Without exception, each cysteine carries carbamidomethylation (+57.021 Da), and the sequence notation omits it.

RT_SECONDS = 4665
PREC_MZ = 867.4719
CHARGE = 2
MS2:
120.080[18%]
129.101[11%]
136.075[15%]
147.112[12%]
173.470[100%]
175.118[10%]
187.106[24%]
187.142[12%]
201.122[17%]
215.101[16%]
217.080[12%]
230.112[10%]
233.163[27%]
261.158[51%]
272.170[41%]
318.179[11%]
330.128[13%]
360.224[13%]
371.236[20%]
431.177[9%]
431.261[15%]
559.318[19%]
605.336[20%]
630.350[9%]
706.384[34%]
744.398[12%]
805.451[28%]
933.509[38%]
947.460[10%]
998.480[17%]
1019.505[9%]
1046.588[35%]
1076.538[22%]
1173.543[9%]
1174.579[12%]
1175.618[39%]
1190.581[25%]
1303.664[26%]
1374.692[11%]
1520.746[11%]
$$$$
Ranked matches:
1. LFVALNGFQNAGNQLK [confident]
Theoretical neutral mass: 1732.9261 Da
Precursor error: +1.8 ppm
Share of listed intensity explained: 40%
Cleavages seen: 10 of 15
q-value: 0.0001
Order not shown by the fragments: L1-F2, F8-Q9, G12-L15
Explained peaks: 261.16 = b2 | 1175.62 = b11 | 233.16 = a2 | 1303.66 = y12 | 1190.58 = y11 | 1076.54 = y10 | 559.32 = y5 | 120.08 = imm F | 431.26 = b4 | 360.22 = b3 | 744.40 = y7 | 147.11 = y1 | 318.18 = int. FVA | 1374.69 = y13 | 129.10 = y1-H2O | 630.35 = y6 | 1173.54 = y11-NH3 | 1019.51 = y9
Likely interfering peptide: DVDTQELQVTAYVPR, charge 2, m/z 867.44; its peaks: 175.12 = y1 | 215.10 = b2 | 272.17 = y2 | 330.13 = b3 | 371.24 = y3 | 431.18 = b4 | 605.34 = y5 | 706.38 = y6 | 805.45 = y7 | 933.51 = y8 | 1046.59 = y9

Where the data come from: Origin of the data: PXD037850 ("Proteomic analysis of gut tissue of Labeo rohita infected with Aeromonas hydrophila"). The sample originates from Labeo rohita. Proteomic comparison of intestine tissue of Labeo rohita (rohu) infected with Aeromonas hydrophila versus PBS-injected controls, sampled 48 hours after challenge. Label-free discovery proteomics on four pooled samples per group, with targeted SRM validation. Sample conditions: material: intestine tissue; treatment: vehicle (PBS injection); time: 48 hours post infection. The peptides result from digestion with trypsin. Spectra from Orbitrap Fusion, fragmentation method HCD.